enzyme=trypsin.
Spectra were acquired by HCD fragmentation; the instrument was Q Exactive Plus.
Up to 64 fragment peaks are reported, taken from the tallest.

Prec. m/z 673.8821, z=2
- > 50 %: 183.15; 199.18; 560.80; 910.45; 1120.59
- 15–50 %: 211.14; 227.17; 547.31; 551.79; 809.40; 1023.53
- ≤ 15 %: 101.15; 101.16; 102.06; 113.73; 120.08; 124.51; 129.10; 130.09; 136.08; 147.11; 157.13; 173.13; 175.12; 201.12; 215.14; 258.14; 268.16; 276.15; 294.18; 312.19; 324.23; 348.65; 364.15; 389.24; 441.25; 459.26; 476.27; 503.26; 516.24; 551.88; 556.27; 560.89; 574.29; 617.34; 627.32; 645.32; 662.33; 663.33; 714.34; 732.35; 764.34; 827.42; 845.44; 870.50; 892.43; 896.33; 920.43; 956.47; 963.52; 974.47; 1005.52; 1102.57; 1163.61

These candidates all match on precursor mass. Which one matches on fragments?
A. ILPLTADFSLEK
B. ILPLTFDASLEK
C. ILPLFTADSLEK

ILPLTFDASLEK, listed as B. b and y ions matched in the spectrum: 12 for A, 14 for B and 12 for C.

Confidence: 0.99
Ions assigned:
- 147.11: y1
- 276.15: y2
- 389.24: y3
- 476.27: y4
- 547.31: y5
- 662.33: y6
- 809.40: y7
- 910.45: y8
- 1023.53: y9
- 1120.59: y10
- 560.80: y10^2
- 617.34: y11^2
- 227.17: b2
- 324.23: b3
- 129.10: y1-H2O
- 130.09: y1-NH3
- 258.14: y2-H2O
- 892.43: y8-H2O
- 1005.52: y9-H2O
- 503.26: y9-H2O^2
- 1102.57: y10-H2O
- 551.79: y10-H2O^2
- 199.18: a2
- 173.13: internal SL-CO
- 183.15: internal LP-CO
- 201.12: internal SL
- 211.14: internal LP
- 215.14: internal LT
- 294.18: internal PLT-H2O
- 312.19: internal PLT
- 364.15: internal TFD
- 459.26: internal PLTF
- 574.29: internal PLTFD
- 645.32: internal PLTFDA
- 102.06: E immonium
- 120.08: F immonium